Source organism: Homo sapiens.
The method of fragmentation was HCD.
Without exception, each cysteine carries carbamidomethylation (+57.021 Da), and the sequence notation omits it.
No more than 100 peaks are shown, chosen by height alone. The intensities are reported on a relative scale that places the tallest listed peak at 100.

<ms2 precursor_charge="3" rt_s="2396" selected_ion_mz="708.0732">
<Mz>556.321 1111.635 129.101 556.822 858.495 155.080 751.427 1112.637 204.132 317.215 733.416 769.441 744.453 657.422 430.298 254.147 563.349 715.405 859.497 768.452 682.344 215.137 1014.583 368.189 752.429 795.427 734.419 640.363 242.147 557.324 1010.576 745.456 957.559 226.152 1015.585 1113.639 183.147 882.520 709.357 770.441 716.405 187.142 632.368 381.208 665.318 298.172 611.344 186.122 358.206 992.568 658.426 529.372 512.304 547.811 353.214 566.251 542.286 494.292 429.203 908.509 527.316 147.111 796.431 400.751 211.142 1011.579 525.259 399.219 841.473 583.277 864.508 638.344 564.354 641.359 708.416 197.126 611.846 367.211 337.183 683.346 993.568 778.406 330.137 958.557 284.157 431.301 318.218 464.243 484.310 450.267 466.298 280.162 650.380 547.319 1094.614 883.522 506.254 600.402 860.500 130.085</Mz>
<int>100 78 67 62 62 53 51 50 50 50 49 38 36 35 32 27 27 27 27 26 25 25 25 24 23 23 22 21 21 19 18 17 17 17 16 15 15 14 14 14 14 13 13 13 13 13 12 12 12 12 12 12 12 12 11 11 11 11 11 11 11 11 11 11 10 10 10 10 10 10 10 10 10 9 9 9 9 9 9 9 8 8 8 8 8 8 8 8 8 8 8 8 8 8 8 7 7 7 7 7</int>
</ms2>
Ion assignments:
mz,ion
129.101,y1-H2O+
130.085,y1-NH3+
147.111,y1+
155.080,int(PG)
183.147,int(PL-CO)
186.122,y2-H2O+
204.132,y2+
211.142,int(PL)
215.137,a2+
226.152,int(KP)
242.147,int(LQ)
254.147,int(PGV)
280.162,int(PLS-H2O)
298.172,int(PLS)
317.215,y3+
318.218,y3+ 13C
330.137,int(NSGA)
353.214,b3-H2O+
368.189,int(PGVN)
399.219,int(PLST)
430.298,y4+
431.301,y4+ 13C
450.267,b4-H2O+
512.304,int(PLSTL)
547.319,y12-H2O++
547.811,y12-NH3++
556.321,y12++
556.822,y12++ 13C
557.324,y12++ 13C2
563.349,b5-H2O+
564.354,b5-H2O+ 13C
600.402,y6+
611.344,y13-H2O++
611.846,y13-H2O++ 13C
632.368,b12++
640.363,int(PLSTLQ)
650.380,b6-H2O+
657.422,y7+
658.426,y7+ 13C
744.453,y8+
745.456,y8+ 13C
751.427,b7-H2O+
752.429,b7-H2O+ 13C
769.441,b7+
770.441,b7+ 13C
841.473,y9-NH3+
858.495,y9+
859.497,y9+ 13C
860.500,y9+ 13C2
864.508,b8-H2O+
882.520,b8+
883.522,b8+ 13C
957.559,y10+
958.557,y10+ 13C
992.568,b9-H2O+
993.568,b9-H2O+ 13C
1010.576,b9+
1011.579,b9+ 13C
1014.583,y11+
1015.585,y11+ 13C
1094.614,y12-NH3+
1111.635,y12+
1112.637,y12+ 13C
1113.639,y12+ 13C2
First choice: ELKPLSTLQPGVNSGAVILGK as its M+1 isotope
How sure: 0.90
Molecular formula: C95H165N25O29; Calculated mass: 2120.2205 Da; Intensity explained: 75%; Bonds covered: 13 of 20; Species: Homo sapiens; Measured neutral mass: 2121.198 Da (M+1 peak); Order not fixed by the main ion series: E1-T7, A16-V17